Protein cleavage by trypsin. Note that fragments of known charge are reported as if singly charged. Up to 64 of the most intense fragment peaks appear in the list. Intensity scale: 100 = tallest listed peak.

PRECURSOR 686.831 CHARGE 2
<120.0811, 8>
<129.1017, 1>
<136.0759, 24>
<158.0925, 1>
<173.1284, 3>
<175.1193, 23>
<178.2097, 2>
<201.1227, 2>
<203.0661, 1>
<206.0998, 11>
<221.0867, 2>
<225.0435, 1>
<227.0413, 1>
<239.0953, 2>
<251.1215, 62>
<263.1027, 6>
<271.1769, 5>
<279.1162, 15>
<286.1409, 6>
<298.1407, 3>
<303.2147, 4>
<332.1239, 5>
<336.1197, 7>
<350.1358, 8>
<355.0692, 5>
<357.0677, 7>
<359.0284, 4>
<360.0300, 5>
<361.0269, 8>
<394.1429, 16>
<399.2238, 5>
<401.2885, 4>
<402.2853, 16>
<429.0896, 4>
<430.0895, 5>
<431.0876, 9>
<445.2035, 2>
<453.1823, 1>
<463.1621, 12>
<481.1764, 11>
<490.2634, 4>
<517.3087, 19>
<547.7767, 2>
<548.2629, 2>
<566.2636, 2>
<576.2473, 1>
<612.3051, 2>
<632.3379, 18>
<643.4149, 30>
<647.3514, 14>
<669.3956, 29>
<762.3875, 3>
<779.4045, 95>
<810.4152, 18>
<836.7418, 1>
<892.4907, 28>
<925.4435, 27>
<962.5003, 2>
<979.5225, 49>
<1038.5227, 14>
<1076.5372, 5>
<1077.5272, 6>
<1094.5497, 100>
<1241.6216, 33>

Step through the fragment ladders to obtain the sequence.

The precursor has m/z 686.831 and charge 2+, which gives a neutral mass of 1371.647 Da.

y series from the C-terminal end, starting value H2O + H+ (19.018):
y1 175.1193: +156.1015 = R
y2 303.2147: +128.0954 = K
y3 402.2853: +99.0706 = V
y4 517.3087: +115.0234 = D
y5 632.3379: +115.0292 = D
y6 779.4045: +147.0666 = F
y7 892.4907: +113.0862 = L/I
y8 979.5225: +87.0318 = S
y9 1094.5497: +115.0272 = D
y10 1241.6216: +147.0719 = F
Last y ion to whole peptide (MH+): 131.03 = M

b series (read from the N-terminus; start 1.007, a proton):
b2 279.1162: +278.1089 = a mass that would fit D + Y, or F + M
b3 394.1429: +115.0267 = D
b4 481.1764: +87.0335 = S

For the matched peptide, MFDSIFDDVKR, the calculated mass is 1371.649 Da. Note that the steps do not separate L from I.

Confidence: high, 99%
Matched peaks: y1 = 175.1193, y2 = 303.2147, y3 = 402.2853, y4 = 517.3087, y5 = 632.3379, y6 = 779.4045, y7 = 892.4907, y8 = 979.5225, y8^2 = 490.2634, y9 = 1094.5497, y9^2 = 547.7767, y10 = 1241.6216, b2 = 279.1162, b3 = 394.1429, b4 = 481.1764, y1-NH3 = 158.0925, y6-NH3 = 762.3875, y8-NH3 = 962.5003, y9-H2O = 1076.5372, y9-NH3 = 1077.5272, y10-H2O^2 = 612.3051, b4-H2O = 463.1621, b5-H2O = 576.2473, a2 = 251.1215, a4 = 453.1823, internal SI-CO = 173.1284, internal SI = 201.1227, internal DS = 203.0661, internal FD = 263.1027, internal FDS-H2O = 332.1239, internal FDS = 350.1358, imm(F) = 120.0811